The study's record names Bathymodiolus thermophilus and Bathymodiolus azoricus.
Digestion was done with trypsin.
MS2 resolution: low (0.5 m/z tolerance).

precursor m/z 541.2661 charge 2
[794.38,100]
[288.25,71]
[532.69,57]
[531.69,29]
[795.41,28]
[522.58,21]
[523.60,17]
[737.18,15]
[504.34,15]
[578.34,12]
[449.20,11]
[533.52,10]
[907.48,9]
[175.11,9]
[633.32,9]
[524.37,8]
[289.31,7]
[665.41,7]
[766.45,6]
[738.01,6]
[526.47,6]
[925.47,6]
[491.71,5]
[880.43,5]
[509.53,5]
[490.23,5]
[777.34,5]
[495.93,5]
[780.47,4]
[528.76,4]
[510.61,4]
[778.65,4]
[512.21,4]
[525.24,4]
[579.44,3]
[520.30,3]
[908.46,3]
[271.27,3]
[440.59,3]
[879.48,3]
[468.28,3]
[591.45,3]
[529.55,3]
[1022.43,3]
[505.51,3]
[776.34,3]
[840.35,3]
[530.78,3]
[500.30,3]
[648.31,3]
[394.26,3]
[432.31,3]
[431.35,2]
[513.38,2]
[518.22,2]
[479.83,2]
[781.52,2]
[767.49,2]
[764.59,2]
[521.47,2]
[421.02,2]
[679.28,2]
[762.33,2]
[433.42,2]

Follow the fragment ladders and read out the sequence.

Precursor m/z = 541.2661, charge = 2+, neutral mass = 1080.518 Da.

y series (read from the C-terminus; start 19.018, water plus a proton):
y1 175.11: +156.09 = R
y2 288.25: +113.14 = L/I
y4 504.34: +216.09 = a gap (could be C + L/I, or D + T, or E + S, in either order)
y5 633.32: +128.98 = E
y6 762.33: +129.01 = E
y7 925.47: +163.14 = Y
From the final y ion to the full peptide (MH+): 156.05 = R

b series | from N-terminus | start H+ (1.007):
b 449.20: +448.19 = a stretch that the mass alone does not identify
b 578.34: +129.14 = E
b 665.41: +87.07 = S
b 794.38: +128.97 = E
b 907.48: +113.10 = L/I
MH+ less water exceeds the last b ion by 156.03, corresponding to R

The match is RYEESEIR (calculated mass 1080.520 Da). The steps do not tell L from I, so the letters chosen there are not shown by the ladders.

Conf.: 0.99
Fragment matches: 175.11 [y1] | 271.27 [y2-NH3] | 288.25 [y2] | 432.31 [b3-NH3] | 449.20 [b3] | 504.34 [y4] | 505.51 [y4 isotope] | 532.69 [precursor-H2O^2] | 578.34 [b4] | 579.44 [b4 isotope] | 633.32 [y5] | 648.31 [b5-NH3] | 665.41 [b5] | 762.33 [y6] | 776.34 [b6-H2O] | 777.34 [b6-NH3] | 794.38 [b6] | 795.41 [b6 isotope] | 879.48 [a7] | 907.48 [b7] | 925.47 [y7]